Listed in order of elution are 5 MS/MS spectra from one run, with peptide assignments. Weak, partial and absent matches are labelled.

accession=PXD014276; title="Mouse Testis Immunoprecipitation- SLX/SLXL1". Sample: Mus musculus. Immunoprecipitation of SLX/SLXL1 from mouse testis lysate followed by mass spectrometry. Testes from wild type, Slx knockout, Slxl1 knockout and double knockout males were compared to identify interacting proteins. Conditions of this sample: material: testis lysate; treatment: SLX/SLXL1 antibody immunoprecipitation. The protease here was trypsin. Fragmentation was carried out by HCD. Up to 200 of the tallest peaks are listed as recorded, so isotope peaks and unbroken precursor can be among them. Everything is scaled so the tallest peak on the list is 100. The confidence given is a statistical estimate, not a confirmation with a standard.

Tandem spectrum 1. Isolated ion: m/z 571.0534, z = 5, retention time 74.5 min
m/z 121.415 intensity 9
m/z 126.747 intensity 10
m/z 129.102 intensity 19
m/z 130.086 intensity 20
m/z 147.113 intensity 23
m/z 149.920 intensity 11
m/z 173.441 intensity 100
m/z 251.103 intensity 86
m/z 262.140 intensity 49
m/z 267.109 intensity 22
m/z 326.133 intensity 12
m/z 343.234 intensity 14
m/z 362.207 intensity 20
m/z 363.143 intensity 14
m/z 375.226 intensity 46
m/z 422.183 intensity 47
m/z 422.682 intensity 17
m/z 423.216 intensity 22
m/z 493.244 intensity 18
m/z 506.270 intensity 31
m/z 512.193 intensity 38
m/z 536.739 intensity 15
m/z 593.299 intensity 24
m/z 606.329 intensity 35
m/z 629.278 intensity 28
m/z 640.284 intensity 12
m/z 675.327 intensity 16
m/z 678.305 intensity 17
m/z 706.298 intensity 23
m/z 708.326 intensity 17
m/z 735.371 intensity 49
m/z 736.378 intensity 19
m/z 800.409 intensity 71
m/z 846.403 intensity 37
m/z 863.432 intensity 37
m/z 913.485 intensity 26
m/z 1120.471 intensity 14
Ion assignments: [(262.140, "y2"), (422.183, "b7²⁺"), (375.226, "y3"), (512.193, "b4"), (506.270, "y4"), (629.278, "b11²⁺"), (593.299, "y5"), (147.113, "y1"), (706.298, "b6"), (267.109, "b2"), (130.086, "y1-NH3"), (129.102, "y1-H2O"), (708.326, "y6"), (678.305, "a6"), (422.682, "b7²⁺ M+1"), (675.327, "y11²⁺"), (1120.471, "b19-H2O²⁺"), (363.143, "b3-H2O")]
Potential peptides:
1) HENMPPHVEADEDIRDEQDSMLDK as its M+1 isotope (prob. 99%)
Modifications: none
Calculated monoisotopic mass: 2849.2232 Da
Intensity explained: 44%
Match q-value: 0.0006
Precursor neutral mass: 2850.231 Da (M+1 peak)

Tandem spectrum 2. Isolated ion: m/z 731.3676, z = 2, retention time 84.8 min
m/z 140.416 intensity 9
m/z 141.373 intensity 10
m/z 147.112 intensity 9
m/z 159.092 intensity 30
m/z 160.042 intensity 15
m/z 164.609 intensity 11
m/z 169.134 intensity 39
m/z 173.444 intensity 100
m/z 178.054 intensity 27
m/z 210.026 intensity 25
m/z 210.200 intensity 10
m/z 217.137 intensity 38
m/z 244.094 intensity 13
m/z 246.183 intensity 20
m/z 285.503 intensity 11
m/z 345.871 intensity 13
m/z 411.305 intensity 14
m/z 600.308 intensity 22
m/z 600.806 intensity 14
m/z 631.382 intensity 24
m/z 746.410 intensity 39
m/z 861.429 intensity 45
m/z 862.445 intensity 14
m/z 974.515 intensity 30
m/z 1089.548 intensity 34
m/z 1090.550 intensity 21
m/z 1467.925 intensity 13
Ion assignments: [(861.429, "y8"), (746.410, "y7"), (217.137, "a2"), (1089.548, "y10"), (974.515, "y9"), (631.382, "y6"), (600.308, "y11-H2O²⁺"), (1090.550, "y10 M+1"), (246.183, "y2"), (600.806, "y11-H2O²⁺ M+1"), (244.094, "int(QD)"), (147.112, "y1")]
Potential peptides:
1) LMQDLDN(deam)NSIAVK (prob. 95%)
Modifications: deamidation on N7
Calculated monoisotopic mass: 1460.7181 Da
Error: +1.7 ppm
Intensity explained: 48%
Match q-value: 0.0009
Precursor neutral mass: 1460.721 Da

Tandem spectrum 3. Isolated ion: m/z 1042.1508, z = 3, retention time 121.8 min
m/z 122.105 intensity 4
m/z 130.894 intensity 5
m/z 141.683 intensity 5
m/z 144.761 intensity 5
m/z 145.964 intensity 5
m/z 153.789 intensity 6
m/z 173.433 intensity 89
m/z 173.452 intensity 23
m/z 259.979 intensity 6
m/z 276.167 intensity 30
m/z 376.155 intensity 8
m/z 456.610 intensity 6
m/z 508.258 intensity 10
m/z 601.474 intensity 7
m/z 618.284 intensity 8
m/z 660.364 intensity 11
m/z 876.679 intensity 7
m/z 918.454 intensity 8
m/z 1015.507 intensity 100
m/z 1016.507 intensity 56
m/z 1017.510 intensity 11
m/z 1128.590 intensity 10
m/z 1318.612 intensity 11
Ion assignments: [(1015.507, "y9"), (1016.507, "y9 M+1"), (276.167, "y2"), (1017.510, "y9 M+2"), (660.364, "y6"), (1318.612, "y23²⁺"), (1128.590, "y10"), (508.258, "y9²⁺"), (918.454, "y8"), (376.155, "int(DLM(ox))"), (618.284, "b5")]
Potential peptides:
1) LDLM(ox)EVQNPVTHDDEN(deam)EIPEEIVGDTR (prob. 35%)
2) LDLM(ox)EVQN(deam)PVTHDDENEIPEEIVGDTR (prob. 30%)
3) LDLM(ox)EVQNPVTHDDENEIPEEIVGDTR as its M+1 isotope (prob. 15%)
4) LDLM(ox)EVQ(deam)NPVTHDDENEIPEEIVGDTR (prob. 10%)
Deamidation and a 13C precursor both add about 1 Da.
Precursor neutral mass: 3123.431 Da

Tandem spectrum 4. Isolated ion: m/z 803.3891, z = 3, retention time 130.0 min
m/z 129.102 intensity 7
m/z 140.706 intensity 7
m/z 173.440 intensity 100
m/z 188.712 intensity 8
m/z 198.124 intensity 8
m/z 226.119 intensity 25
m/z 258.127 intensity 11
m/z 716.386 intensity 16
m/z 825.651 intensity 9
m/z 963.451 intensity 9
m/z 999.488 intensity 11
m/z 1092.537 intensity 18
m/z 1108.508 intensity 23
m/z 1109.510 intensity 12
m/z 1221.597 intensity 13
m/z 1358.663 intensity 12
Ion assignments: [(226.119, "b2"), (1108.508, "y9"), (716.386, "y6"), (1221.597, "y10"), (1109.510, "y9 M+1"), (1358.663, "y11"), (963.451, "y15²⁺"), (198.124, "a2")]
Potential peptides:
1) PQWALYQYHIDYNPLMEAR (prob. 90%)
Modifications: none
Calculated monoisotopic mass: 2407.1419 Da
Error: +1.5 ppm
Intensity explained: 41%
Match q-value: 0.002
Precursor neutral mass: 2407.145 Da

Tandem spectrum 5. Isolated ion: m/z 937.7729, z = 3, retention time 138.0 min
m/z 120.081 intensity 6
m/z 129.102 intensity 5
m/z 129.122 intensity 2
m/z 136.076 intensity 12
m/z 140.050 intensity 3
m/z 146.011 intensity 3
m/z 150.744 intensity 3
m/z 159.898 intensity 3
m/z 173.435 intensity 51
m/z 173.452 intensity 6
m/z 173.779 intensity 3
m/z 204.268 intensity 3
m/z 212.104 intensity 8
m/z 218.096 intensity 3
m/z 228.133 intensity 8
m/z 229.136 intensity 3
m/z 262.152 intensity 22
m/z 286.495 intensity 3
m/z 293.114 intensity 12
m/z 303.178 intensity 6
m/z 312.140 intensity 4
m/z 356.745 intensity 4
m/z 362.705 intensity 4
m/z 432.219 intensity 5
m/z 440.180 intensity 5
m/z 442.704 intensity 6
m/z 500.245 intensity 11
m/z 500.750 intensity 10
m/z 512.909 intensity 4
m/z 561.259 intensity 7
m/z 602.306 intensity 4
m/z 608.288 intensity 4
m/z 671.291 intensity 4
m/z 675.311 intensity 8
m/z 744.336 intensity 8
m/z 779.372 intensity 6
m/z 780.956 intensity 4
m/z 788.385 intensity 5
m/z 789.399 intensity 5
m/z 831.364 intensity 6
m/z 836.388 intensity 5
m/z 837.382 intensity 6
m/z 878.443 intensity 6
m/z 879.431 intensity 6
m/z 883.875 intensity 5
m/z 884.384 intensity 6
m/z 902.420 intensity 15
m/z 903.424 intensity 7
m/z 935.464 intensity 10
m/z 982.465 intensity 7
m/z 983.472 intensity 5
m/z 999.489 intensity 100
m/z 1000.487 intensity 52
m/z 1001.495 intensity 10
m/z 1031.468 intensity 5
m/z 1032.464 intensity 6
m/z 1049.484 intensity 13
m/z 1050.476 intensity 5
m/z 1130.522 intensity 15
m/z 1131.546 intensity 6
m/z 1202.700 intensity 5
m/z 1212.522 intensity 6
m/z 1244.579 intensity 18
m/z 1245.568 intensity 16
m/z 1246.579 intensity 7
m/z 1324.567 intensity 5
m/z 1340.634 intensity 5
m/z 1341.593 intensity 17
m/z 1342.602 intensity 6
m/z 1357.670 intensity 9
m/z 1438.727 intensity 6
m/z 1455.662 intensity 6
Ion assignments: [(999.489, "y8"), (1000.487, "y8 M+1"), (1244.579, "y10"), (1341.593, "b11"), (902.420, "y7"), (1130.522, "y9"), (1049.484, "b9"), (136.076, "Imm-Y"), (293.114, "int(YE)"), (500.245, "y8²⁺"), (1001.495, "y8 M+2"), (500.750, "y8²⁺ M+1"), (1357.670, "y11"), (212.104, "int(PN)"), (228.133, "int(LN)"), (744.336, "b6"), (675.311, "y5"), (561.259, "y4"), (982.465, "y8-NH3"), (903.424, "y7 M+1"), (1032.464, "b9-NH3"), (1342.602, "b11 M+1"), (303.178, "y2"), (120.081, "Imm-F"), (1212.522, "b10"), (831.364, "b7"), (442.704, "b8-H2O²⁺"), (1324.567, "b11-NH3"), (788.385, "y6"), (1031.468, "b9-H2O"), (1340.634, "y11-NH3"), (432.219, "y3"), (440.180, "int(FYE)"), (983.472, "y8-NH3 M+1"), (671.291, "b11²⁺")]
Potential peptides:
1) FN(-nh3)KDQQSAFYEILNMPNLNEEQR (prob. 45%)
2) FNKDQ(-nh3)QSAFYEILNMPNLNEEQR (prob. 15%)
3) FNKDQQ(-nh3)SAFYEILNMPNLNEEQR (prob. 15%)
The doubt is over which residue is modified.
Precursor neutral mass: 2810.297 Da